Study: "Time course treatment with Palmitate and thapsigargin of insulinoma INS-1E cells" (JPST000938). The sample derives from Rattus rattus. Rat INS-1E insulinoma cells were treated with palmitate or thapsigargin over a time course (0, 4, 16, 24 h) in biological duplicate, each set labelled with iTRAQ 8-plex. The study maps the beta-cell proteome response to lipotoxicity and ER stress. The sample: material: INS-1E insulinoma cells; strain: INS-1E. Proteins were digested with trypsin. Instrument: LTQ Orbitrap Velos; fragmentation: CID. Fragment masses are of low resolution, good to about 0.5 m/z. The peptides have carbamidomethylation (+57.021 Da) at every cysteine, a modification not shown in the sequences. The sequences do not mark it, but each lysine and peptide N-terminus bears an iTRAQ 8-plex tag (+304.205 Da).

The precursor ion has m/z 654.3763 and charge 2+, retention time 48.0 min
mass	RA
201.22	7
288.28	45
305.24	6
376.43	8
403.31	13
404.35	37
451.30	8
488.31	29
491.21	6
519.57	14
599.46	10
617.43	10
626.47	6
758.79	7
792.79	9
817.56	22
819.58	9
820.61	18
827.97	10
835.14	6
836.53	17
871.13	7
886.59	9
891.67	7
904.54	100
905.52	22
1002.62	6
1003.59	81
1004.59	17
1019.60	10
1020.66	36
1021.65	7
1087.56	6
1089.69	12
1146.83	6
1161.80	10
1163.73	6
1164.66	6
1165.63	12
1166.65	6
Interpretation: VSSLEAELR (confidence 99%)
Molecular formula: C49[13C]7H98N15[15N]O19
Precursor error: -1.4 ppm
Explained intensity: 55%
Backbone bonds with an ion: 6 of 8
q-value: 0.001
Ions assigned:
  288.28 y2
  376.43 a1
  404.35 b1
  488.31 y4
  599.46 y5-H2O
  617.43 y5
  817.56 y7
  820.61 b5
  886.59 y8-H2O
  891.67 b6
  904.54 y8
  905.52 y8 isotope
  1002.62 b7-H2O
  1020.66 b7
  1021.65 b7 isotope